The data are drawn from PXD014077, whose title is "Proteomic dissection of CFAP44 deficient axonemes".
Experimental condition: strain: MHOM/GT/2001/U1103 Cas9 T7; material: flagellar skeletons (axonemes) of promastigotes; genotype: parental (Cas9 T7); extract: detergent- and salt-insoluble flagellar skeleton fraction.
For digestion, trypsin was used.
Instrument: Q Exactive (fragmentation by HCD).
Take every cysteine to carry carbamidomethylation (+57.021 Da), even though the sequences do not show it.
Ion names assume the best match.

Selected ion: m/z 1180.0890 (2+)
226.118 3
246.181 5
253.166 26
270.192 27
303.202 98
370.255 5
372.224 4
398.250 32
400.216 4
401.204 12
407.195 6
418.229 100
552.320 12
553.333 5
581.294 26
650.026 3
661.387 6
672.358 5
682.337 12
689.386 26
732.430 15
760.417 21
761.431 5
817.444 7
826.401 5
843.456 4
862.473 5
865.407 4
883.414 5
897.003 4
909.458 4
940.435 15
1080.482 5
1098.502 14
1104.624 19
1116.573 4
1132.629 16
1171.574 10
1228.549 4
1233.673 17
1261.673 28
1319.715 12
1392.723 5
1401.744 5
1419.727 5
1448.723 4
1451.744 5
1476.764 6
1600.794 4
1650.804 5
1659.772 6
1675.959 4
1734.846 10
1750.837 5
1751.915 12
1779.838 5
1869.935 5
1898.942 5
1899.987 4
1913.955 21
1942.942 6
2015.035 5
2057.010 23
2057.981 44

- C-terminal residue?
  K (lysine).

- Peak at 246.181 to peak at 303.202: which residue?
  The observed gap, 57.021, agrees with the residue mass of glycine (G), 57.021.

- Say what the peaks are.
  {"internal QP": 226.12, "y2": 246.18, "b2-NH3": 253.17, "b2": 270.19, "y3": 303.20, "a3": 370.26, "b3": 398.25, "y4-H2O": 400.22, "y4-NH3": 401.20, "y4": 418.23, "b5": 552.32, "y5": 581.29, "a6": 661.39, "b6-NH3": 672.36, "y6": 682.34, "b6": 689.39, "a7": 732.43, "b7": 760.42, "y8": 826.40, "b8-H2O": 843.46, "y9-H2O": 865.41, "y9": 883.41, "y10": 940.44, "y12-H2O": 1080.48, "y12": 1098.50, "a11": 1104.62, "b11": 1132.63, "precursor-NH3++": 1171.57, "a12": 1233.67, "b12": 1261.67, "b14-H2O": 1401.74, "b14": 1419.73, "b15": 1476.76}

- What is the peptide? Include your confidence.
  LRQPGHATTGLEGTGGGSTYN(deam)GVK 99%

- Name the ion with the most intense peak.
  m/z 418.229 is identified as y4, representing the last 4 residues (NGVK), charge 1+.

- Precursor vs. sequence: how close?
  +3.0 ppm, based on a calculated m/z of 1180.0855.

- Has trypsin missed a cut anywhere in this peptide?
  Number missed: 1, directly after R2.

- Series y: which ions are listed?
  y2, y3, y4, y5, y6, y8, y9, y10 and y12.